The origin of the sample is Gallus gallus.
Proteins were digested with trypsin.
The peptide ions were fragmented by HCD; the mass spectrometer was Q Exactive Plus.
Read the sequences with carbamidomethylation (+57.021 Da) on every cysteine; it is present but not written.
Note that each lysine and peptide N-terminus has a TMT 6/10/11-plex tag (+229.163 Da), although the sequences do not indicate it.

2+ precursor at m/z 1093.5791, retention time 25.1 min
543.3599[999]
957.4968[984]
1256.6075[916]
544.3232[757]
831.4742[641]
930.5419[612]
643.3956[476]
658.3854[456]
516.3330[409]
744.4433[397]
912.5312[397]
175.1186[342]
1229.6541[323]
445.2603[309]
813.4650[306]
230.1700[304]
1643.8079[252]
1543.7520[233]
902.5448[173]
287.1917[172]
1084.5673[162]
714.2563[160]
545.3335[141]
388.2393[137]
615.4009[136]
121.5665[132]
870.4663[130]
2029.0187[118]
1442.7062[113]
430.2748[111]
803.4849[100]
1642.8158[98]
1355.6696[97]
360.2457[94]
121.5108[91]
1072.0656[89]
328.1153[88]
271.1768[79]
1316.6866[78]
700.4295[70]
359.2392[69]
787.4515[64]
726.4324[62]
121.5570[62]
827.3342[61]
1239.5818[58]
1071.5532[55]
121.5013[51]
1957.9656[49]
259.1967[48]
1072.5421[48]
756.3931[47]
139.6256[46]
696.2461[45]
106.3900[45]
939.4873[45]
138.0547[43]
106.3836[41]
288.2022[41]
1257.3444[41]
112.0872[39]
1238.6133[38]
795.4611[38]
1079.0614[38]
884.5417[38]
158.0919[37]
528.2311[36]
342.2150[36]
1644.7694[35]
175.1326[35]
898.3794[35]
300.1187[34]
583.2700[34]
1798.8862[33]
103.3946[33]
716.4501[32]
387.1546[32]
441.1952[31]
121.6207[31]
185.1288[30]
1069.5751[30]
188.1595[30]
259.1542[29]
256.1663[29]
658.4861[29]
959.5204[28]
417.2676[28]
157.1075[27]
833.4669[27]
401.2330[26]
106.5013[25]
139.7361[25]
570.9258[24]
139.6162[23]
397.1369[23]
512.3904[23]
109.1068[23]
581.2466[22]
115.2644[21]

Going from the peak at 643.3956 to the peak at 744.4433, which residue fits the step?
Measured gap 101.0477 versus residue mass 101.0477: a match to threonine (T).

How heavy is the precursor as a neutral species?
That works out to 2185.144 Da: (m/z − 1.00728) × 2.

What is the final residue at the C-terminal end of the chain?
Arginine, i.e. R.

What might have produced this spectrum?
GTGVVTSVPSDSPDDIAALR, 0.99

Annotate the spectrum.
175.1186 is y1 +R | 288.2022 is y2 +L | 359.2392 is y3 +A | 430.2748 is y4 +A | 543.3599 is y5 +I | 658.3854 is y6 +D | 870.4663 is y8 +PD | 957.4968 is y9 +S | 1256.6075 is y12 +PSD | 1355.6696 is y13 +V | 1442.7062 is y14 +S | 1543.7520 is y15 +T | 1642.8158 is y16 +V | 287.1917 is b1 +G | 388.2393 is b2 +T | 445.2603 is b3 +G | 544.3232 is b4 +V | 643.3956 is b5 +V | 744.4433 is b6 +T | 831.4742 is b7 +S | 930.5419 is b8 +V | 1229.6541 is b11 +PSD | 1316.6866 is b12 +S | 157.1075 is y1-H2O | 158.0919 is y1-NH3 | 271.1768 is y2-NH3 | 342.2150 is y3-NH3 | 756.3931 is y7-NH3 | 939.4873 is y9-H2O | 1239.5818 is y12-NH3 | 726.4324 is b6-H2O | 813.4650 is b7-H2O | 912.5312 is b8-H2O | 259.1967 is a1 | 360.2457 is a2 | 417.2676 is a3 | 516.3330 is a4 | 615.4009 is a5 | 716.4501 is a6 | 803.4849 is a7 | 902.5448 is a8 | 1084.5673 is precursor-H2O 2+ | 185.1288 is internal IA | 256.1663 is internal GVV | 300.1187 is internal PSD | 328.1153 is internal PDD | 441.1952 is internal PDDI | 583.2700 is internal PDDIAA | 112.0872 is R-NH3 immonium | 230.1700 is tag ion

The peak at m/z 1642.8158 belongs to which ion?
Peak at m/z 1642.8158, assigned y16: the last 16 residues (VTSVPSDSPDDIAALR), charge 1+.

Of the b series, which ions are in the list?
b1, b2, b3, b4, b5, b6, b7, b8, b11 and b12.

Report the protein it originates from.
Leucine--tRNA ligase, cytoplasmic (LARS, A0A8V0Z3U7), residues 427 to 446.